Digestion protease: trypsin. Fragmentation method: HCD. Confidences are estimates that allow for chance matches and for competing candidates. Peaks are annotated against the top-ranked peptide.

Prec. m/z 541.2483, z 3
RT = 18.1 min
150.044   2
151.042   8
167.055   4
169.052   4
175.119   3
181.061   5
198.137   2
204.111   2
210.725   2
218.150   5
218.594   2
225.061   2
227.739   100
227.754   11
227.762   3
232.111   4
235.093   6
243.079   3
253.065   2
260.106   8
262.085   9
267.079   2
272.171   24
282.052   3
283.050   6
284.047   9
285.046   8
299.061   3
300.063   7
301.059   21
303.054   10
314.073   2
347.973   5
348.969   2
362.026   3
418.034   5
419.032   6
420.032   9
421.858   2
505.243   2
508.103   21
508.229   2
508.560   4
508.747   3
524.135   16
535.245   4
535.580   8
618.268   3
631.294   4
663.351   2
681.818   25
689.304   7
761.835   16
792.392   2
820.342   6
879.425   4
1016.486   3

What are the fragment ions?
y2+ 218.150, y6+ 663.351, y7+ 792.392, y8+ 879.425, y9+ 1016.486, y9++ 508.747, y12++ 631.294, y13++ 681.818, y14++ 761.835, y14+++ 508.229, b2+ 260.106, a2+ 232.111, p-H2O+++ 535.245, p-NH3+++ 535.580

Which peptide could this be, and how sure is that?
  VC(+57.02)TSSAHSESC(+57.02)VVAK, 99%